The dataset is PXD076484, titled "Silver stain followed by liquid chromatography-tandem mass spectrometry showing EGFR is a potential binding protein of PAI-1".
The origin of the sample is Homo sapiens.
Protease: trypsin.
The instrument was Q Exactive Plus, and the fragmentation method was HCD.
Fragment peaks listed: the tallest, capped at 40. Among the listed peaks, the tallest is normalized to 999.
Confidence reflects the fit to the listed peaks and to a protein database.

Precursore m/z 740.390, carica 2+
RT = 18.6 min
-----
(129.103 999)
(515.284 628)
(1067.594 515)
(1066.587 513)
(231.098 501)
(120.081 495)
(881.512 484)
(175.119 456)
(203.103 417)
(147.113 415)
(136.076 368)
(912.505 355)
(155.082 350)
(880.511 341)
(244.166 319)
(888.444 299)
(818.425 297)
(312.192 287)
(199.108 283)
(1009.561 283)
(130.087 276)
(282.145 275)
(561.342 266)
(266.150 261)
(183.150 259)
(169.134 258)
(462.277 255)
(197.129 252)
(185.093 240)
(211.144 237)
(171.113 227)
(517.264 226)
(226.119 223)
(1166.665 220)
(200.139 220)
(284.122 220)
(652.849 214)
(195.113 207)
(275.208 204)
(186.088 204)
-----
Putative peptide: QGLDGPPPTVEELK
Certainty: probable, 90%
Modified residues: none
Formula: C65H106N16O23
Monoisotopic mass: 1478.7617 Da
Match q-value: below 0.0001
Taxon: Homo sapiens
Stretches of unproven order: Q1-G2, L3-D4, P7-L13
Marked peaks: 147.113 y1, 912.505 y8, 1009.561 y9, 1066.587 y10, 186.088 b2, 129.103 y1-H2O, 130.087 y1-NH3, 282.145 b3-NH3, 1067.594 y10 M+1